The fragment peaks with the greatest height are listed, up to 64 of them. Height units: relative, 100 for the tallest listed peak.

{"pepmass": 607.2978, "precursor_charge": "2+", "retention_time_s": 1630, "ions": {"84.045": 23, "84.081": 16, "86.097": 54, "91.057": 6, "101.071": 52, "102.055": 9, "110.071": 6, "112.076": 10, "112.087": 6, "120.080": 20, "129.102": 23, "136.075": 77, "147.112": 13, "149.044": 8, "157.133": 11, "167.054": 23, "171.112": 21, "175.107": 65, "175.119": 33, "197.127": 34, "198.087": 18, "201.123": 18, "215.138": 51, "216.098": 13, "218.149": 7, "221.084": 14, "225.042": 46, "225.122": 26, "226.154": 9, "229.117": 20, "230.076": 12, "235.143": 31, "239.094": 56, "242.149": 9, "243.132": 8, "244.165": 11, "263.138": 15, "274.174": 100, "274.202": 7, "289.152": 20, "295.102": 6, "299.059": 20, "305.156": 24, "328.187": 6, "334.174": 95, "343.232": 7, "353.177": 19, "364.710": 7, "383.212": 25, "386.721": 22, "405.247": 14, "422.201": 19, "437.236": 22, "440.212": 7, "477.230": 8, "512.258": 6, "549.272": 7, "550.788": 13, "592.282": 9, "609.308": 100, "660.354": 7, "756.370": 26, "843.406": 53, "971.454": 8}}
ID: ELQSFPEAHR
Estimated confidence: 99%
Lower-ranked matches: none in contention
Elemental formula: C53H80N16O17 | Matched intensity: 38% | Bonds covered: 7 of 9 | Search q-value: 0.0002 | Taxon: Nitrospira moscoviensis | Measured neutral mass: 1212.581 Da
Assignments: Imm-E-H2O (84.045); Imm-L/I (86.097); Imm-Q (101.071); a1 (102.055); Imm-H (110.071); Imm-R-NH3 (112.087); Imm-F (120.080); y1 (175.119); a2 (215.138); b2-H2O (225.122); b2 (243.132); y5++ (305.156); b3-H2O (353.177); y3 (383.212); y7++ (422.201); b4-H2O (440.212); y8-H2O++ (477.230); y4 (512.258); y5-NH3 (592.282); y5 (609.308); y6 (756.370); y7 (843.406); y8 (971.454)

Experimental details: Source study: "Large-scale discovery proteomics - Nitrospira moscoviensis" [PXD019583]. The sample under study is from Nitrospira moscoviensis. The peptides come from proteins digested with trypsin. The spectra were recorded on Q Exactive.